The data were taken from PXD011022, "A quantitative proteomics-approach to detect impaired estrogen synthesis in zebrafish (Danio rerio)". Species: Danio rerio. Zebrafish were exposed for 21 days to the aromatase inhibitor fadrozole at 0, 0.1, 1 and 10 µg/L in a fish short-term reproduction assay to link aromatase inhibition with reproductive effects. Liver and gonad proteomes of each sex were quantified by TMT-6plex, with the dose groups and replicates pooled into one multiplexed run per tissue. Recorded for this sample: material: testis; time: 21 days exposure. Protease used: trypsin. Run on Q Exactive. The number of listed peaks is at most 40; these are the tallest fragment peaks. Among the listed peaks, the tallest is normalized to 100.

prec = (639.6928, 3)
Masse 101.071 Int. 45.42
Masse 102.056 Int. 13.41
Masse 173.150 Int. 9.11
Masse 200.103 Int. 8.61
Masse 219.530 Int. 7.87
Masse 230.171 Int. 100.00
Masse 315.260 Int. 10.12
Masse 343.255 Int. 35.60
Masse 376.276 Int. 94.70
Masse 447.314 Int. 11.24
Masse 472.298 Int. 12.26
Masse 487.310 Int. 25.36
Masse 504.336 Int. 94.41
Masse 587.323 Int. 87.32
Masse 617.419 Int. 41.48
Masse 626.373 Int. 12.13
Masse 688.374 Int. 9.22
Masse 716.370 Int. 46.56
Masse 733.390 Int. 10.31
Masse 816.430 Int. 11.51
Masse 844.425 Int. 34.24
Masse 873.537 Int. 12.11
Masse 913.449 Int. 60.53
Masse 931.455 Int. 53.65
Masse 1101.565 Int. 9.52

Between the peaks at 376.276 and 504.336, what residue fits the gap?
The match is glutamine (Q): gap 128.060, residue mass 128.059.

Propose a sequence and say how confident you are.
  (tmt)-IEDEQSLGAQLQK(tmt) | confident, 99%

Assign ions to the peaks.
{"y1": 376.276, "y2": 504.336, "y3": 617.419, "y6": 873.537, "b1": 343.255, "b2": 472.298, "b3": 587.323, "b4": 716.370, "b5": 844.425, "b6": 931.455, "b8": 1101.565, "y2-17": 487.310, "b6-18": 913.449, "a1": 315.260, "a4": 688.374, "a5": 816.430, "int(AQ)": 200.103, "immonium Q": 101.071, "immonium E": 102.056, "tag ion": 230.171}

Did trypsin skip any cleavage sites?
None.